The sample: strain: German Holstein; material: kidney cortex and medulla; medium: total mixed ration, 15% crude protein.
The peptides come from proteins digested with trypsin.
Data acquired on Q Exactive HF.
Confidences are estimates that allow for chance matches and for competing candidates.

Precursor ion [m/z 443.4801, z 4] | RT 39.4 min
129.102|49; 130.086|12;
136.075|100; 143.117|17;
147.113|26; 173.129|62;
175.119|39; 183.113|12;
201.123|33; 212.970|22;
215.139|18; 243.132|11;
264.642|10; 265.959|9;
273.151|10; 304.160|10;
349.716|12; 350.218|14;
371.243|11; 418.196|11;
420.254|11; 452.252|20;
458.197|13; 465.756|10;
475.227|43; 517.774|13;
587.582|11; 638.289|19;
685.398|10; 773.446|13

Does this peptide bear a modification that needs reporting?
None to report.

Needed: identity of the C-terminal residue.
Arginine, written R.

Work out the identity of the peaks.
| m/z | ion |
|---|---|
| 136.075 | immonium Y |
| 173.129 | a2 |
| 475.227 | y4 |
| 175.119 | y1 |
| 201.123 | b2 |
| 452.252 | b8++ |
| 638.289 | y5 |
| 215.139 | IT internal |
| 458.197 | y4-NH3 |
| 517.774 | b9++ |
| 183.113 | b2-H2O |
| 418.196 | y3 |
| 304.160 | y2 |

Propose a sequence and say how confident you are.
1. SLITTHHLMVYGNER - 99%

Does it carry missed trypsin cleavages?
None present.

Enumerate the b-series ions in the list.
b2, b8 and b9.

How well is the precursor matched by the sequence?
Error +1.7 ppm vs. calculated m/z 443.4793.

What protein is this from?
Phosphatidylinositol binding clathrin assembly protein (PICALM, F1N605), residues 78 to 92.